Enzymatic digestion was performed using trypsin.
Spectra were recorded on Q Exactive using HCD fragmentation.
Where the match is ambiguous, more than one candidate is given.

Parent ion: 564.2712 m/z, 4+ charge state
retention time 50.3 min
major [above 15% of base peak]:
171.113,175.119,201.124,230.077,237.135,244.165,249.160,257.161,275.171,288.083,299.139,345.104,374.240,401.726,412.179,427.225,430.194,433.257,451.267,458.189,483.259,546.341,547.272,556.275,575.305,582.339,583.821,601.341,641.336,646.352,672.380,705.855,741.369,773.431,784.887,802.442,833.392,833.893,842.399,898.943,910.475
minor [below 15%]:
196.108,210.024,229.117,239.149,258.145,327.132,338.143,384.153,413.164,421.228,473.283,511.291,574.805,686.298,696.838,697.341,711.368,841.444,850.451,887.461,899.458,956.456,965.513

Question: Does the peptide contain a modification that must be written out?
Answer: No reportable modification.

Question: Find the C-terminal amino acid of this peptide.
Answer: Residue: lysine (K).

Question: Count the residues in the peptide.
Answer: Peptide length = 21 residues.

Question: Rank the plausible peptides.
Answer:
1) IGGDDIDSAEDQKAQEAHVQK (prob. 99%)

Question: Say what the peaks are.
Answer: {"y2+": 275.171, "y3+": 374.240, "y5+": 582.339, "y6+": 711.368, "y8+": 910.475, "y10++": 583.821, "y11++": 641.336, "y12++": 705.855, "y13++": 741.369, "y14++": 784.887, "y15++": 842.399, "y16++": 898.943, "y17++": 956.456, "b2+": 171.113, "b5+": 458.189, "b7+": 686.298, "y2-H2O+": 257.161, "y2-NH3+": 258.145, "y10-H2O++": 574.805, "y10-NH3++": 575.305, "y12-H2O++": 696.838, "y12-NH3++": 697.341, "y15-H2O++": 833.392, "y15-NH3++": 833.893, "a5+": 430.194, "internal GGD": 230.077, "internal GDD": 288.083, "internal EAH": 338.143, "internal GGDD": 345.104}